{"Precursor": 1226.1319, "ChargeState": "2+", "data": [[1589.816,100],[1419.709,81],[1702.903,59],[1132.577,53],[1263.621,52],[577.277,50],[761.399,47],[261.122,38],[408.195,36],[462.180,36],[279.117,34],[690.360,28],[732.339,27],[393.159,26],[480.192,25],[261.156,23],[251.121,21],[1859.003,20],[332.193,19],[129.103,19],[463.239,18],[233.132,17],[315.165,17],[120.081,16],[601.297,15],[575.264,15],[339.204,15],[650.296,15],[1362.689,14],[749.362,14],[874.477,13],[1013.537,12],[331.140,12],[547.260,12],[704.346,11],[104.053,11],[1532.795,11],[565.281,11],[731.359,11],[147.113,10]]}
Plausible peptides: {"MFNSIGVIGLGVMGSNIALNMANK": 0.99}
Precursor error: +0.3 ppm
Explained intensity: 83%
Bond coverage: 20 of 23
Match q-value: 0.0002
Neutral mass: 2450.249 Da
Ions assigned: 104.053 -> imm. M; 120.081 -> imm. F; 129.103 -> y1-H2O; 147.113 -> y1; 251.121 -> a2; 261.156 -> y2; 279.117 -> b2; 315.165 -> y3-NH3; 332.193 -> y3; 393.159 -> b3; 462.180 -> b4-H2O; 463.239 -> y4; 480.192 -> b4; 575.264 -> b5-H2O; 577.277 -> y5; 650.296 -> b6; 690.360 -> y6; 731.359 -> b7-H2O; 732.339 -> b7-NH3; 749.362 -> b7; 761.399 -> y7; 874.477 -> y8; 1132.577 -> y11; 1263.621 -> y12; 1362.689 -> y13; 1419.709 -> y14; 1532.795 -> y15; 1589.816 -> y16; 1702.903 -> y17; 1859.003 -> y19

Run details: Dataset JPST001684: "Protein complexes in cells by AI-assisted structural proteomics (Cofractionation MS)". Sample origin: Bacillus subtilis subsp. subtilis str. 168. Sample conditions: strain: 168. The proteins underwent trypsin digestion. What were the spectra measured on? Q Exactive.